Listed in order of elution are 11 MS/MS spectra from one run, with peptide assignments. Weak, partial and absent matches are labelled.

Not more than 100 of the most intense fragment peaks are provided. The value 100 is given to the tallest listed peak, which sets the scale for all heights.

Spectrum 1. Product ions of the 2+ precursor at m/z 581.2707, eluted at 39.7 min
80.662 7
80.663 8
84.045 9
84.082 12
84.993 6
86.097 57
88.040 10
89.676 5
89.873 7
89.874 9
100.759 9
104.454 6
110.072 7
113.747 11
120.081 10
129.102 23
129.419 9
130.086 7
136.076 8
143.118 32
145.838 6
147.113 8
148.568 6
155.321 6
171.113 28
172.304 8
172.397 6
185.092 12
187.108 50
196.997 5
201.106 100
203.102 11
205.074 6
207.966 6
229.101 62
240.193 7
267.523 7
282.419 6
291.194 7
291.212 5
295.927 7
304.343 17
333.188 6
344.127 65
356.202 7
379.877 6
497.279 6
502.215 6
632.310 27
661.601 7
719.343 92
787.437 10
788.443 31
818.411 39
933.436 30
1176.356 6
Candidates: none found

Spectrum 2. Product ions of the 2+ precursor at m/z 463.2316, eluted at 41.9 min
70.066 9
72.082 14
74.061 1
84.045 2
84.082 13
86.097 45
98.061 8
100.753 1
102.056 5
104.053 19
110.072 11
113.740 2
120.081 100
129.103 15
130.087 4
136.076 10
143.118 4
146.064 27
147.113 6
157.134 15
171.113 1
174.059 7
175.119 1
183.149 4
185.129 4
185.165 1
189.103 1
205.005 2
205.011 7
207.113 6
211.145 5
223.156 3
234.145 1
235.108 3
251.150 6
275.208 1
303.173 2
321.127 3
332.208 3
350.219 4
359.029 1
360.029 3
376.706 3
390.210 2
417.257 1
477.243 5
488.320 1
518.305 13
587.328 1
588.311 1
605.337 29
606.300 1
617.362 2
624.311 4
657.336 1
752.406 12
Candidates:
1. [Acetyl]-MFSKSQR: highly likely, 90%
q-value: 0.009 | Protein match: Calmodulin (Calmodulin, A0A1Q9EZE0) | Residues the ladder does not order: S5-Q6
Ions assigned: imm Q-NH3 = 84.05, imm K-NH3 = 84.08, imm M = 104.05, imm F = 120.08, a1 = 146.06, b1 = 174.06, y1 = 175.12, int FS-CO = 207.11, int FS = 235.11, b2 = 321.13, y6^2 = 376.71, y3 = 390.21, y4 = 518.31, y5-H2O = 587.33, y5-NH3 = 588.31, y5 = 605.34, y6 = 752.41

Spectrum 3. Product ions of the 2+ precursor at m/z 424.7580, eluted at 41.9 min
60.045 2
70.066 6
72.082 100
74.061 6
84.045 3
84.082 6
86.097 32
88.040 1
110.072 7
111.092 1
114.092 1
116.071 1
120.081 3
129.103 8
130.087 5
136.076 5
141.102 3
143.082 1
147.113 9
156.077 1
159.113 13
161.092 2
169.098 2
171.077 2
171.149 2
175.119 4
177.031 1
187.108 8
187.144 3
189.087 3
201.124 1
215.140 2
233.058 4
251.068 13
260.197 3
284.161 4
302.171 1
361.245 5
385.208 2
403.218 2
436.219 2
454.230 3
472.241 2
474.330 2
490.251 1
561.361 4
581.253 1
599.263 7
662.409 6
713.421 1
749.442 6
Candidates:
1. VSTSLTIK: almost certain, 99%
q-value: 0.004 | Residues the ladder does not order: none
Ions assigned: imm S = 60.05, imm V = 72.08, imm T = 74.06, imm K-NH3 = 84.08, imm L/I = 86.10, y1-H2O = 129.10, y1-NH3 = 130.09, y1 = 147.11, a2 = 159.11, int ST-CO = 161.09, b2-H2O = 169.10, int ST-H2O = 171.08, b2 = 187.11, int LT-CO = 187.14, int ST = 189.09, int SL = 201.12, int LT = 215.14, y2 = 260.20, int TSL-H2O = 284.16, int TSL = 302.17, y3 = 361.25, int TSLT = 403.22, y4 = 474.33, y5 = 561.36, y6 = 662.41, y7 = 749.44

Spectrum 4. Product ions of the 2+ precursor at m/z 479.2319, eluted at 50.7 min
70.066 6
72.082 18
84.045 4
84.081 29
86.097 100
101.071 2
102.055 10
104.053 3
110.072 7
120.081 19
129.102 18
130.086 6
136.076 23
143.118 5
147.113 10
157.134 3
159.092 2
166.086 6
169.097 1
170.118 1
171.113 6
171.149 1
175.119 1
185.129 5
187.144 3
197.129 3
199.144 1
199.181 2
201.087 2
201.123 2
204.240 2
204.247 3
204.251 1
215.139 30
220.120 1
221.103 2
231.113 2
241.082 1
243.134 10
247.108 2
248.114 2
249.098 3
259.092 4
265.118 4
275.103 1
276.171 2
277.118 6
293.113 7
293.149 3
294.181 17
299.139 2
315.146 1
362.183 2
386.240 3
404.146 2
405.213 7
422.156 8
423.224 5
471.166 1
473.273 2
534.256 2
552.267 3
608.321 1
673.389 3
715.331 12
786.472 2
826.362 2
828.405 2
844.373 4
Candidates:
1. LEYEEFK: almost certain, 98%
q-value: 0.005 | Protein match: Putative calmodulin-like protein 6 (CML6, A0A1Q9BXC7) | Residues the ladder does not order: none
Ions assigned: imm E-H2O = 84.05, imm K-NH3 = 84.08, imm L/I = 86.10, imm E = 102.06, imm F = 120.08, y1-H2O = 129.10, y1-NH3 = 130.09, imm Y = 136.08, y1 = 147.11, a2 = 215.14, int EE-H2O = 241.08, b2 = 243.13, int EE = 259.09, int EY-CO = 265.12, int EY-H2O = 275.10, y2-H2O = 276.17, int EF = 277.12, int EY = 293.11, y2 = 294.18, int EYE-H2O = 404.15, y3-H2O = 405.21, int EYE = 422.16, y3 = 423.22, y4-H2O = 534.26, y4 = 552.27, y5 = 715.33, y6-H2O = 826.36, y6 = 844.37

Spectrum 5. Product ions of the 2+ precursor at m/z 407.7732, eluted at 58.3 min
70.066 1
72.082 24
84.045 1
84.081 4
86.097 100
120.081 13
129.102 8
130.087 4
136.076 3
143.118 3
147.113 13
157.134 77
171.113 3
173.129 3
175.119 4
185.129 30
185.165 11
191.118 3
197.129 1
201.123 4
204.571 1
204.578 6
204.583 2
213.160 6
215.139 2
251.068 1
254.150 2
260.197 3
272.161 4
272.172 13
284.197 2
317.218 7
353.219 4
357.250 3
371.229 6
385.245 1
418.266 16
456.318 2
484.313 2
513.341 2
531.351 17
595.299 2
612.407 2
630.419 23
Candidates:
1. ALVLTGIK: highly likely, 95%
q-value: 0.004 | Residues the ladder does not order: A1-L2
Ions assigned: imm V = 72.08, imm K-NH3 = 84.08, imm L/I = 86.10, y1-H2O = 129.10, y1-NH3 = 130.09, int GI-CO = 143.12, y1 = 147.11, a2 = 157.13, int GI = 171.11, b2 = 185.13, int LV-CO = 185.17, int LT-H2O = 197.13, y4-NH3^2 = 201.12, int LV = 213.16, int LT = 215.14, int LTG-H2O = 254.15, y2 = 260.20, int LTG = 272.16, b3 = 284.20, y3 = 317.22, int VLTG = 371.23, int LTGI = 385.25, y4 = 418.27, y5-H2O = 513.34, y5 = 531.35, y6-H2O = 612.41, y6 = 630.42

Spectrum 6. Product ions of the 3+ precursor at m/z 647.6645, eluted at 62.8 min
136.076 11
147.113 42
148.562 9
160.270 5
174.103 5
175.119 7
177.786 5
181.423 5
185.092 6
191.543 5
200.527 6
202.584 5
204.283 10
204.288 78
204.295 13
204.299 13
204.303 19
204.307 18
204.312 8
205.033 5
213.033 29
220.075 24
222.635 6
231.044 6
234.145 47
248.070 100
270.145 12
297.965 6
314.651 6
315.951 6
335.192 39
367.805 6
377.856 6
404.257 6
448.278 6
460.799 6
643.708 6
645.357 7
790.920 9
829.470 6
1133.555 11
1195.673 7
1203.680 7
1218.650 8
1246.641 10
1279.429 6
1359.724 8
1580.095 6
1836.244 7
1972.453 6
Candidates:
1. SC[Carbamidomethyl]IGTTVNREDLFITSK: highly likely, 90%
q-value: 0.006 | Residues the ladder does not order: S1-C2, G4-F13
Ions assigned: y1 = 147.11, a2 = 220.08, y2 = 234.15, b2 = 248.07, y3 = 335.19, y4 = 448.28, y14^2 = 790.92

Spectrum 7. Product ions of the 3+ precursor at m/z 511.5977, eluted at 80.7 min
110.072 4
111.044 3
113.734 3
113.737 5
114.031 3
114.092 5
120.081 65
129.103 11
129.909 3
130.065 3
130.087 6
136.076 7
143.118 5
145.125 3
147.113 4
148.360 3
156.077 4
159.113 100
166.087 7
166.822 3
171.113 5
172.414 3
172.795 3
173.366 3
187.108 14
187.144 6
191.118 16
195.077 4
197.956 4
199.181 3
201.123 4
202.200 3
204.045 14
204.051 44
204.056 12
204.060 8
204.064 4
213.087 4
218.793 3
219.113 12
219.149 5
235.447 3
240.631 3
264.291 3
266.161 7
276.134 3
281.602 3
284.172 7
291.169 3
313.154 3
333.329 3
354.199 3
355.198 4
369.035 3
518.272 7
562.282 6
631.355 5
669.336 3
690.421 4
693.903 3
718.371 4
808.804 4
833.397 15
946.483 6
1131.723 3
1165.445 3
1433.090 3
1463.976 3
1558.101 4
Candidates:
1. SVETGLLDGVFMHK: almost certain, 98%
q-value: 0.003 | Residues the ladder does not order: S1-V2, E3-L6, G9-V10, F11-M12
Ions assigned: imm H = 110.07, imm F = 120.08, y1-H2O = 129.10, y1-NH3 = 130.09, int GL-CO = 143.12, y1 = 147.11, a2 = 159.11, int GL = 171.11, b2 = 187.11, y2-H2O = 266.16, y2 = 284.17, y4 = 562.28, y6 = 718.37, y7 = 833.40, y8 = 946.48

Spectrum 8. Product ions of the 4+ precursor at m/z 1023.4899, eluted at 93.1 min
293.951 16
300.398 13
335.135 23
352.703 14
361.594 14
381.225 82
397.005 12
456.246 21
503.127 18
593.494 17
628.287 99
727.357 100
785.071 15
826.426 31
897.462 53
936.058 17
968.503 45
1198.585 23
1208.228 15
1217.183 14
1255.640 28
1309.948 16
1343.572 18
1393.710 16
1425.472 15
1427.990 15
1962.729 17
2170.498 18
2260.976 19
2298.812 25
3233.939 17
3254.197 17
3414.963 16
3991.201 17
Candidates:
1. TDDC[Carbamidomethyl]MNVSGHLLSTAQIESALVEHNAVTEAAVVSC[Carbamidomethyl]PHK: about even, 60%
Ions assigned: y3 = 381.23, y5 = 628.29, y6 = 727.36, y7 = 826.43, y8 = 897.46, y9 = 968.50, y11 = 1198.59, b12 = 1343.57

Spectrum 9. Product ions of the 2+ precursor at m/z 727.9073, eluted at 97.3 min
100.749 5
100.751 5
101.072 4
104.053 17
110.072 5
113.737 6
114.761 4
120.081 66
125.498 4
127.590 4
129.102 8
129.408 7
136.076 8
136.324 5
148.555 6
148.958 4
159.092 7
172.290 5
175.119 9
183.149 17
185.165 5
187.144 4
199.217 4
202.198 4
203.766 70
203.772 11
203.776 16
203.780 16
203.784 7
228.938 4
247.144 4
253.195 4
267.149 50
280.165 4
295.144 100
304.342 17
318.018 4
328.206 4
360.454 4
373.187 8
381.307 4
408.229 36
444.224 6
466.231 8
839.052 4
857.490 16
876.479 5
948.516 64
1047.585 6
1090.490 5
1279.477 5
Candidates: unassigned

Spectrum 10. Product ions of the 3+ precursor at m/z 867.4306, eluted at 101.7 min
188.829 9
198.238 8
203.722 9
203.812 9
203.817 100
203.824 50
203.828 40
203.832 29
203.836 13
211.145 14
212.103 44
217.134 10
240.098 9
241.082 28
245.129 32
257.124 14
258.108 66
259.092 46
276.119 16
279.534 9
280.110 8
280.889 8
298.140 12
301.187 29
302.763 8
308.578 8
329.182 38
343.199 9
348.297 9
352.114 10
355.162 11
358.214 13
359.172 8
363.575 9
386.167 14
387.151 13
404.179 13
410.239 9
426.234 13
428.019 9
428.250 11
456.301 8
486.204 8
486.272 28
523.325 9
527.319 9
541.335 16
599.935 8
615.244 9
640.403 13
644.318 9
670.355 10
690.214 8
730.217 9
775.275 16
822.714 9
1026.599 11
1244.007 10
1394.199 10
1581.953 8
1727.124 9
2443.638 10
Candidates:
1. GTAVVLVC[Carbamidomethyl]PAEGMEPITNPFLQQE: highly likely, 90%
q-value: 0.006 | Residues the ladder does not order: G1-V4, C8-L21, Q23-E24
Ions assigned: b3-H2O = 212.10, y2-H2O = 258.11, y2-NH3 = 259.09, y2 = 276.12, int PAE = 298.14, a4 = 301.19, b4 = 329.18, int PAEG = 355.16, int PFL = 358.21, int NPF = 359.17, y3-H2O = 386.17, y3-NH3 = 387.15, y3 = 404.18, b5-H2O = 410.24, int PITN = 426.23, b5 = 428.25, int PAEGM = 486.20, int PFLQ = 486.27, b6-H2O = 523.33, b6 = 541.34, int PAEGME = 615.24, b7 = 640.40, int PITNPF = 670.36

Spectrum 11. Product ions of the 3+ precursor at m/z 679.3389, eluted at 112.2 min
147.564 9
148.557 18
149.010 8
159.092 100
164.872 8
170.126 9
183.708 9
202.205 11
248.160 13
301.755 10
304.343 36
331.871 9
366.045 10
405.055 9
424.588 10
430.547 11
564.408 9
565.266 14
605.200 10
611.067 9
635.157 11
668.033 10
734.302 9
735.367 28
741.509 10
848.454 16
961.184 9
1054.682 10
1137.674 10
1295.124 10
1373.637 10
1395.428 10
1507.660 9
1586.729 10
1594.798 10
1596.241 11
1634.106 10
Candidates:
1. SSEQGADTIIWLAVADMTK: about even, 60%
Ions assigned: imm W = 159.09, y2 = 248.16, y5 = 565.27, y7 = 735.37, y8 = 848.45

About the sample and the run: The protease here was trypsin. Run on Q Exactive.